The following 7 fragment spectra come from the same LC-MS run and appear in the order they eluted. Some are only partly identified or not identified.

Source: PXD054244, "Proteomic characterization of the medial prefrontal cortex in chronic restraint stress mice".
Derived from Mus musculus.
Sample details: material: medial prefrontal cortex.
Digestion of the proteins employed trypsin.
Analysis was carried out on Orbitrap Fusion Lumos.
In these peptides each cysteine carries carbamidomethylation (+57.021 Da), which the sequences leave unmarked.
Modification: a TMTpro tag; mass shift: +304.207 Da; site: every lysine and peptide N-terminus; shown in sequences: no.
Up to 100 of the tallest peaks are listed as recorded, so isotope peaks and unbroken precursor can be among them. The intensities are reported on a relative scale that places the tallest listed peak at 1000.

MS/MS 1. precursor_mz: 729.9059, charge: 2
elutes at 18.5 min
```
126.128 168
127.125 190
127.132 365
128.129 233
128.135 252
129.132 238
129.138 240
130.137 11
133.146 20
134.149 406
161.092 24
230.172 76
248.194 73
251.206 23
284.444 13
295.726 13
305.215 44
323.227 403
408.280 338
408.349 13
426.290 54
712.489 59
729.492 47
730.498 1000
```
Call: unassigned
Neutral mass: 1457.797 Da

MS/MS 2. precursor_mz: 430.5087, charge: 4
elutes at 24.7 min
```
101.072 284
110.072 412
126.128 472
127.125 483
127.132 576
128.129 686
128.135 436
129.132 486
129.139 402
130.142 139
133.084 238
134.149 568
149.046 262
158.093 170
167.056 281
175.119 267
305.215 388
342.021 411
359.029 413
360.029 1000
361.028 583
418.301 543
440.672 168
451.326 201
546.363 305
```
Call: no reliable match
Neutral mass: 1718.006 Da

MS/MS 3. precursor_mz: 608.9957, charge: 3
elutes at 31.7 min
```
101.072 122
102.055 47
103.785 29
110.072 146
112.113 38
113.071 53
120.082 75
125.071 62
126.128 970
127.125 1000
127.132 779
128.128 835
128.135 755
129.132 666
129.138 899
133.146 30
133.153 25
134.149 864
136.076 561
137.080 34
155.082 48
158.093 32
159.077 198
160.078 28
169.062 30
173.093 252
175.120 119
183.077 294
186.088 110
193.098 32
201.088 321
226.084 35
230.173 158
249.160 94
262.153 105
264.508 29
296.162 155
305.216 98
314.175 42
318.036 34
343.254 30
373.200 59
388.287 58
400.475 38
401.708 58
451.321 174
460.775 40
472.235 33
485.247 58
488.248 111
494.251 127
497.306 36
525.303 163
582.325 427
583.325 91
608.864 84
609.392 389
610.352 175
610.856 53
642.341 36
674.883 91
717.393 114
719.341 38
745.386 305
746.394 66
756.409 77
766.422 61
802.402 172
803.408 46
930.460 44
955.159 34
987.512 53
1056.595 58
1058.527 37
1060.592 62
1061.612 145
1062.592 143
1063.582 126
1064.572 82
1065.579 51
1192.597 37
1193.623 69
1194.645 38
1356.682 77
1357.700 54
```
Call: not identified
Neutral mass: 1823.965 Da

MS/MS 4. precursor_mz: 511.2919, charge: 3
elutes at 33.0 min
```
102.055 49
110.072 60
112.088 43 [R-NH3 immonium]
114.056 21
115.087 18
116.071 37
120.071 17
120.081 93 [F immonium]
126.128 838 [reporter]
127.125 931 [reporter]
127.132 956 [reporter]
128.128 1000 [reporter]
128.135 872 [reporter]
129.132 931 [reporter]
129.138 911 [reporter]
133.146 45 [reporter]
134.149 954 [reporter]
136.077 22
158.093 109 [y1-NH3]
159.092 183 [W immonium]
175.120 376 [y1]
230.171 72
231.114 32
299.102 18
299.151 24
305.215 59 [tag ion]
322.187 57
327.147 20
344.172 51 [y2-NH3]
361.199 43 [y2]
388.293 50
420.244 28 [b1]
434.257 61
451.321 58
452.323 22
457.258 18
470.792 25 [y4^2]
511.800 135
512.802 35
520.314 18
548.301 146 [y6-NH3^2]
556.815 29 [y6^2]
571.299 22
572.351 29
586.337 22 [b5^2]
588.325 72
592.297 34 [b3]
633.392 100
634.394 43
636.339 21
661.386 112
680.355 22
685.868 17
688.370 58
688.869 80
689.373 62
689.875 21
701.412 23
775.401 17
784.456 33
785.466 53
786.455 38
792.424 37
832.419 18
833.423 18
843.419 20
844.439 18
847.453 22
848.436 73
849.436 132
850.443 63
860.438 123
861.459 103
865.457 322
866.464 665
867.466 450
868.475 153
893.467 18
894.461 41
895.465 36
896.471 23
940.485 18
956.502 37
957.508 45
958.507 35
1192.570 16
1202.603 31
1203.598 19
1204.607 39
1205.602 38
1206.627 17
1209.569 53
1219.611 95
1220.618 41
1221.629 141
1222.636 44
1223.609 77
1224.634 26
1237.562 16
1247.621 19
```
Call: DGDKFWR, probability 60%
Neutral mass: 1530.854 Da

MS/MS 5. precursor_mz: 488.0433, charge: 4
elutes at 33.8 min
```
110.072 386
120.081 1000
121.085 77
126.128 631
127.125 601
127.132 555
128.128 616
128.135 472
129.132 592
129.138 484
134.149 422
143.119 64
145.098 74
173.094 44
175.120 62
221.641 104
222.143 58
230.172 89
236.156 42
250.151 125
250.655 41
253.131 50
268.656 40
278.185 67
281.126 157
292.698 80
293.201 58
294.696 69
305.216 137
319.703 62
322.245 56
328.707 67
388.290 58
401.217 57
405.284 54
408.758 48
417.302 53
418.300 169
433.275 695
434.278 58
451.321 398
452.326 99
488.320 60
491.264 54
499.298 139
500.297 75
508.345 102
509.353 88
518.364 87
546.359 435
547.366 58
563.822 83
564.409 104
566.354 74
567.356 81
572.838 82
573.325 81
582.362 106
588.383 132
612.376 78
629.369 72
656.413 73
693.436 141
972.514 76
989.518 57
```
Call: none found
Neutral mass: 1948.144 Da

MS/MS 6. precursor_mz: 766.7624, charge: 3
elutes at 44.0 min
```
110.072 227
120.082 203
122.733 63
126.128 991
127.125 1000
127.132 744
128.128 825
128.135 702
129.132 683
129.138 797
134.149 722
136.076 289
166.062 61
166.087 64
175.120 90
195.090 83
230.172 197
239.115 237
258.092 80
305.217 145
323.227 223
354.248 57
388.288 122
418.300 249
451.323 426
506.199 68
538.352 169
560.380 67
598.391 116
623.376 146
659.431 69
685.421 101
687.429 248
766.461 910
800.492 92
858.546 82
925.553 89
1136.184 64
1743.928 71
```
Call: no confident match
Neutral mass: 2297.265 Da

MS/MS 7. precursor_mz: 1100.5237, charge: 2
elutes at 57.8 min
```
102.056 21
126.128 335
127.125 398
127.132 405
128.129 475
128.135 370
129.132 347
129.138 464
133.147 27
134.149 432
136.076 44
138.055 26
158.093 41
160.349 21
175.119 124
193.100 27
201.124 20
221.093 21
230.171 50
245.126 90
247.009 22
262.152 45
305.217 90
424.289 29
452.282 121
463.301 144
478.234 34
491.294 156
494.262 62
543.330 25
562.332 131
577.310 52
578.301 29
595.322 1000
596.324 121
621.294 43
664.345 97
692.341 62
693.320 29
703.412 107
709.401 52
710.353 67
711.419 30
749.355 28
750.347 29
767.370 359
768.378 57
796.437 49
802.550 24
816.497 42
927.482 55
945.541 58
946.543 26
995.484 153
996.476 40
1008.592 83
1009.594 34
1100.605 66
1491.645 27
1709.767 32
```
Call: unknown
Neutral mass: 2199.033 Da